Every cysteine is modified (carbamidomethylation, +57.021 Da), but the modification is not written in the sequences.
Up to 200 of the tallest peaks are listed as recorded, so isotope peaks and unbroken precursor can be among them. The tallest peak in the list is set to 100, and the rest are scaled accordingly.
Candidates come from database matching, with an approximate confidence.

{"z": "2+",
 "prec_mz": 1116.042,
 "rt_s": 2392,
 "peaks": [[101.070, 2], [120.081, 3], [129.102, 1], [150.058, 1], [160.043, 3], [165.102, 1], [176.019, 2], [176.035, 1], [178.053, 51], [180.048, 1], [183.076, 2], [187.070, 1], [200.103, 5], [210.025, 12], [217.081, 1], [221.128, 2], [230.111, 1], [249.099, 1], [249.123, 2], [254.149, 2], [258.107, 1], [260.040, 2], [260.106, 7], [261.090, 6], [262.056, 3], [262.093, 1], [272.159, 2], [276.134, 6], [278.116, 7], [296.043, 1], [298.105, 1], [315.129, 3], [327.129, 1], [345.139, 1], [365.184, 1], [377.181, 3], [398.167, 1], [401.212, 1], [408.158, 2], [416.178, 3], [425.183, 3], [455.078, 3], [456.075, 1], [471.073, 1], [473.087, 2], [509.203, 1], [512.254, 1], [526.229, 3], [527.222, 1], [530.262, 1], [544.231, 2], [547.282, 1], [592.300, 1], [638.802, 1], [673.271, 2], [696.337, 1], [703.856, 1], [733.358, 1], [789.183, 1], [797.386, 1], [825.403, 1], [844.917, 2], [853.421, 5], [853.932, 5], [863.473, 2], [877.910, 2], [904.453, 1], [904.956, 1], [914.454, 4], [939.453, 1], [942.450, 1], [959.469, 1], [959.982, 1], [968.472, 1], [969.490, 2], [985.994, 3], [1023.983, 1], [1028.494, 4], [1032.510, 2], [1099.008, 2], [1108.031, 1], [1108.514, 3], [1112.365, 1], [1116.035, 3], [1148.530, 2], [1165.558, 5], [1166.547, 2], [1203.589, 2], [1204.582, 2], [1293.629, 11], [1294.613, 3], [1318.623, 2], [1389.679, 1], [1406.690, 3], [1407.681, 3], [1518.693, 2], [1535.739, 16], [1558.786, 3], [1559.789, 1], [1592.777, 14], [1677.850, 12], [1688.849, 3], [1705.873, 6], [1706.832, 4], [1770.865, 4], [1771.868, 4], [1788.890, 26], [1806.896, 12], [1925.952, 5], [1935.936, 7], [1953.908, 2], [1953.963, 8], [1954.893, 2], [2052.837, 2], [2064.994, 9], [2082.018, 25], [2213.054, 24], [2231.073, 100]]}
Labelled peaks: 101.070: imm Q, 120.081: imm F, 150.058: y1, 183.076: b2-NH3, 187.070: internal EG, 200.103: b2, 217.081: internal DT, 221.128: internal TF-CO, 230.111: internal TQ, 249.123: internal TF, 254.149: internal GLT-H2O, 258.107: internal QE, 260.106: y2-H2O, 261.090: y2-NH3, 262.093: y2-NH3 iso1, 272.159: internal GLT, 276.134: internal FQ, 278.116: y2, 298.105: b3-NH3, 315.129: b3, 327.129: internal QDT-H2O, 345.139: internal QDT, 377.181: internal TFQ, 398.167: b4-H2O, 408.158: y3-NH3, 416.178: b4, 425.183: y3, 509.203: y4-NH3, 526.229: y4, 544.231: b5, 638.802: b11-NH3²⁺, 673.271: b6, 696.337: y6, 703.856: b12²⁺, 844.917: b15-NH3²⁺, 853.421: b15²⁺, 914.454: b8, 968.472: b17-H2O²⁺, 1028.494: b9, 1032.510: b18-H2O²⁺, 1116.035: parent²⁺, 1148.530: b10-NH3, 1165.558: b10, 1203.589: y10, 1204.582: y10 iso1, 1293.629: b11, 1389.679: b12-NH3, 1406.690: b12, 1518.693: b13-NH3, 1535.739: b13, 1558.786: y13, 1559.789: y13 iso1, 1592.777: b14, 1677.850: a15, 1688.849: b15-NH3, 1705.873: b15, 1788.890: b16-H2O, 1806.896: b16, 1935.936: b17-H2O, 1953.963: b17, 2064.994: b18-NH3, 2082.018: b18, 2231.073: parent
Possible peptides: {"AQDTQEKLNHQLEGLTFQM": "99%"}
Modified residues: none
Molecular formula: C95H151N27O33S
Matched intensity: 68%
Measured neutral mass: 2230.069 Da

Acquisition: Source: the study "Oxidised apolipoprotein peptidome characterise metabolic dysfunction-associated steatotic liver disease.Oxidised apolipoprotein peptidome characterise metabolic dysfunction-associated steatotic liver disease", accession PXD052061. Derived from Homo sapiens. Recorded for this sample: material: serum. Digestion: none; peptides measured without protease treatment. Mass spectrometer used: Q Exactive.